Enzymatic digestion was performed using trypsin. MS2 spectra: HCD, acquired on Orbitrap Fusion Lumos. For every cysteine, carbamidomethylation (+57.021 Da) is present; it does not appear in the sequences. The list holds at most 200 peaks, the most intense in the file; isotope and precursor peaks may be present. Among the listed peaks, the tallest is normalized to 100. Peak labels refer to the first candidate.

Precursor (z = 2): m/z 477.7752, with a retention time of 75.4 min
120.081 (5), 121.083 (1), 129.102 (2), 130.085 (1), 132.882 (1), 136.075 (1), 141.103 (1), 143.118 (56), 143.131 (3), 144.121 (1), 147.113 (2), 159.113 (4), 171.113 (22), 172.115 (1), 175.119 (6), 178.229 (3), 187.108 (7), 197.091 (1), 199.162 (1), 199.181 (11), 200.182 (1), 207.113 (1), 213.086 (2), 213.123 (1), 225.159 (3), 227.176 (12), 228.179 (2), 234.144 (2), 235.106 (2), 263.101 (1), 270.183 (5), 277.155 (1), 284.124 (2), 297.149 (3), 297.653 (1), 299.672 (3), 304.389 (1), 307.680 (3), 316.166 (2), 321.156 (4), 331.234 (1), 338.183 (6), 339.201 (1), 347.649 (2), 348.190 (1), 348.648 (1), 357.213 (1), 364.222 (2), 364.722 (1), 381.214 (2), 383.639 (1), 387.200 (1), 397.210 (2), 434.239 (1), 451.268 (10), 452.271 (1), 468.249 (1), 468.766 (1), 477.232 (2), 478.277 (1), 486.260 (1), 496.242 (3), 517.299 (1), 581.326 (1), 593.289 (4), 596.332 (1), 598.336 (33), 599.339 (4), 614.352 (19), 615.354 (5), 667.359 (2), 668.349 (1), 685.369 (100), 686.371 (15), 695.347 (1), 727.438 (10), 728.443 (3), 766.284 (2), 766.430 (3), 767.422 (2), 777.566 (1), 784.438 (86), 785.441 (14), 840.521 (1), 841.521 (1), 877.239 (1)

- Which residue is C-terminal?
  R, arginine.

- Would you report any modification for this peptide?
  Nope.

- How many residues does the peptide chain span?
  It contains 8 residues.

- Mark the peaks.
  175.119 → y(1) +R
338.183 → y(2) +Y
451.268 → y(3) +L
598.336 → y(4) +F
299.672 → y(4)²⁺
685.369 → y(5) +S
784.438 → y(6) +V
171.113 → b(2) +GI
270.183 → b(3) +V
357.213 → b(4) +S
321.156 → y(2)-NH3
434.239 → y(3)-NH3
667.359 → y(5)-H2O
766.430 → y(6)-H2O
339.201 → b(4)-H2O
143.118 → a(2)
468.766 → prec-H2O²⁺
159.113 → int(VS-CO)
187.108 → int(VS)
207.113 → int(SF-CO)
235.106 → int(SF)
277.155 → int(LY)
348.190 → int(SFL)
120.081 → F immonium
136.075 → Y immonium
121.083 → F immonium M+1
144.121 → a(2) M+1
172.115 → b(2) M+1
452.271 → y(3) M+1
599.339 → y(4) M+1
686.371 → y(5) M+1
785.441 → y(6) M+1

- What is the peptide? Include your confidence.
  GIVSFLYR
Match confidence: 0.99

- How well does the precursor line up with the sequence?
  Theoretical m/z = 477.7740, thus error = +2.5 ppm.

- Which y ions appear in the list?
  y1, y2, y3, y4, y5 and y6.

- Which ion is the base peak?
  m/z 685.369 corresponds to y(5), i.e. the last 5 residues (SFLYR), charge 1+.